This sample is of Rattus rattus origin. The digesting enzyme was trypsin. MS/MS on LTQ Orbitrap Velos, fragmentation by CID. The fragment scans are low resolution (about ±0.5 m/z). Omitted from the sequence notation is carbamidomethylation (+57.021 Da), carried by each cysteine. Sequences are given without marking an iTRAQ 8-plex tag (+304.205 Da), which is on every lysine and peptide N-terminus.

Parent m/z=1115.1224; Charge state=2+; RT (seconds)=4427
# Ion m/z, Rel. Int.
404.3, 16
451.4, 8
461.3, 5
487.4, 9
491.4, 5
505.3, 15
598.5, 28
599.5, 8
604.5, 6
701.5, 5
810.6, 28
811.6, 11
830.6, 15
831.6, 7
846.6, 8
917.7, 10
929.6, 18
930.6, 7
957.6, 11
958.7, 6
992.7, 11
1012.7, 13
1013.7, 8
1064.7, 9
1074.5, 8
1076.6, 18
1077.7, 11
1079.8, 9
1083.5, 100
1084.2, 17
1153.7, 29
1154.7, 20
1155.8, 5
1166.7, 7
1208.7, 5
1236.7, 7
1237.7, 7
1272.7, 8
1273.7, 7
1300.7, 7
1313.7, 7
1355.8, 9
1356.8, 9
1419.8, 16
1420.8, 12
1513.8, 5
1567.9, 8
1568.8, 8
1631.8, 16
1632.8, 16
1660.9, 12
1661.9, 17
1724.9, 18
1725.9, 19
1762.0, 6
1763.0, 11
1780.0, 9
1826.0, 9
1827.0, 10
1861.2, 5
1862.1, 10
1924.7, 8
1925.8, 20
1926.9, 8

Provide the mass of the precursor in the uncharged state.
That works out to 2228.230 Da: (m/z − 1.00728) × 2.

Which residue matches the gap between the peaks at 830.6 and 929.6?
Measured gap 99.0 versus residue mass 99.1: a match to valine (V).

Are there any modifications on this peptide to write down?
Yes, the following: oxidation on M7.

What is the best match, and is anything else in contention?
VTPVEVM[Oxidation]PVFPDFK [high, 99%]

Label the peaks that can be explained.
404.3 is b1+, 451.4 is y1+, 487.4 is b2-H2O+, 505.3 is b2+, 598.5 is y2+, 599.5 is y2+ isotope, 701.5 is b4+, 810.6 is y4+, 811.6 is y4+ isotope, 830.6 is b5+, 831.6 is b5+ isotope, 929.6 is b6+, 930.6 is b6+ isotope, 957.6 is y5+, 958.7 is y5+ isotope, 1076.6 is b7+, 1077.7 is b7+ isotope, 1153.7 is y7+, 1154.7 is y7+ isotope, 1272.7 is b9+, 1273.7 is b9+ isotope, 1300.7 is y8+, 1419.8 is b10+, 1420.8 is b10+ isotope, 1631.8 is b12+, 1632.8 is b12+ isotope, 1724.9 is y12+, 1725.9 is y12+ isotope, 1762.0 is b13-NH3+, 1826.0 is y13+, 1827.0 is y13+ isotope

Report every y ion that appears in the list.
y1, y2, y4, y5, y7, y8, y12 and y13.

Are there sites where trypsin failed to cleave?
No missed sites.